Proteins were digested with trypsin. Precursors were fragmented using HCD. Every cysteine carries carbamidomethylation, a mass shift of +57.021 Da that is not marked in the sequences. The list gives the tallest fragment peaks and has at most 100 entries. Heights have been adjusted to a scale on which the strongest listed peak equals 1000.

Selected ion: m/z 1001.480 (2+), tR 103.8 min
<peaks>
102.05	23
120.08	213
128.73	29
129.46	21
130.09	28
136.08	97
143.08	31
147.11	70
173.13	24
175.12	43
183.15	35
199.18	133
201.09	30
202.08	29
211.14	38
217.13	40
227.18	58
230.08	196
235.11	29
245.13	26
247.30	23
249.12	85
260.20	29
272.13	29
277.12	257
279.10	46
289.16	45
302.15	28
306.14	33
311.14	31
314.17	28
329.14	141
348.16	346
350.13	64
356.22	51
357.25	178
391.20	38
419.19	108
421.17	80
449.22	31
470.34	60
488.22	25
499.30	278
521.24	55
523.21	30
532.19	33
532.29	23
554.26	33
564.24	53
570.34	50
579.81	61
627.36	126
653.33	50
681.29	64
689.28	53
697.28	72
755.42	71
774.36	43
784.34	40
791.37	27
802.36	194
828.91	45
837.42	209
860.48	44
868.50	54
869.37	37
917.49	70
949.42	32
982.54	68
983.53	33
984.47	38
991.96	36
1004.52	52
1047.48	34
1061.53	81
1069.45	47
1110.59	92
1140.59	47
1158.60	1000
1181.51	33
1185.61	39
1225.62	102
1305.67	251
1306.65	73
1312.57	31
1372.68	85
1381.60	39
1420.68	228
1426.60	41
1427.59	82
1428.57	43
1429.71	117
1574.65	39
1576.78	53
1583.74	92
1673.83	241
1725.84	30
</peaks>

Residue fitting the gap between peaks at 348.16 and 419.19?
The step is 71.03; alanine (A) has residue mass 71.04 and matches it.

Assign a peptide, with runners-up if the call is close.
FEAAYDFPGSGSSSELPLK [firm, 99%]

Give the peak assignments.
| m/z | ion |
|---|---|
| 102.05 | immonium E |
| 120.08 | immonium F |
| 130.09 | y1-NH3 |
| 136.08 | immonium Y |
| 143.08 | int AA |
| 147.11 | y1 |
| 183.15 | int LP-CO |
| 201.09 | int EA |
| 202.08 | int GSG |
| 211.14 | int LP |
| 217.13 | int FP-CO |
| 235.11 | int AY |
| 245.13 | int FP |
| 249.12 | a2 |
| 260.20 | y2 |
| 272.13 | int EAA |
| 277.12 | b2 |
| 279.10 | int YD |
| 302.15 | int FPG |
| 306.14 | int AAY |
| 348.16 | b3 |
| 350.13 | int AYD |
| 357.25 | y3 |
| 391.20 | a4 |
| 419.19 | b4 |
| 421.17 | int AAYD |
| 470.34 | y4 |
| 564.24 | b5-H2O |
| 579.81 | y12++ |
| 653.33 | y13++ |
| 697.28 | b6 |
| 755.42 | y7-H2O |
| 860.48 | y8 |
| 917.49 | y9 |
| 1004.52 | y10 |
| 1061.53 | y11 |
| 1140.59 | y12-H2O |
| 1158.60 | y12 |
| 1305.67 | y13 |
| 1420.68 | y14 |
| 1583.74 | y15 |
| 1725.84 | y17 |

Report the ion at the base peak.
Ion: y12. m/z: 1158.60. Corresponds to the last 12 residues (PGSGSSSELPLK), charge 1+.

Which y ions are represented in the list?
y1, y2, y3, y4, y8, y9, y10, y11, y12, y13, y14, y15 and y17.